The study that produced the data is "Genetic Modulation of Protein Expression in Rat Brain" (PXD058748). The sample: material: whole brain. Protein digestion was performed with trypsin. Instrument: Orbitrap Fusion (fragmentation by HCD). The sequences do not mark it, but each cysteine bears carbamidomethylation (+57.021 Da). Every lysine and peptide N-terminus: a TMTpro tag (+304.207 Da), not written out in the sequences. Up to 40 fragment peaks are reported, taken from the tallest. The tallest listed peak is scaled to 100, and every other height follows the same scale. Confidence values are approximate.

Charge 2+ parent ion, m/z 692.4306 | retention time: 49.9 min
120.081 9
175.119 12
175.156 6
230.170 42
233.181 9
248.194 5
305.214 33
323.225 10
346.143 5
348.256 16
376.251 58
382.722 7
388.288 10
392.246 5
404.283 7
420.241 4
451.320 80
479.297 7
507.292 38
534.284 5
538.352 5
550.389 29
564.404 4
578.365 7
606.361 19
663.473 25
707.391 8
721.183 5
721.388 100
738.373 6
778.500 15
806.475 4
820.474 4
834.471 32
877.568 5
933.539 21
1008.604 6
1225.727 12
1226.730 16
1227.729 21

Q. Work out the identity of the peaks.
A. y1 451.320 | y2 550.389 | y3 663.473 | y4 778.500 | y5 877.568 | y6 1008.604 | b1 376.251 | b2 507.292 | b3 606.361 | b4 721.388 | b5 834.471 | b6 933.539 | a1 348.256 | a2 479.297 | a3 578.365 | a5 806.475 | internal-MVD 346.143 | cleaved tag 305.214

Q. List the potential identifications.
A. {"AMVDIVK": 0.99}

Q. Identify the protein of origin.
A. Metabotropic glutamate receptor 5 (Grm5, P31424), residues 200 to 206; number of other genes with the same peptide: 1.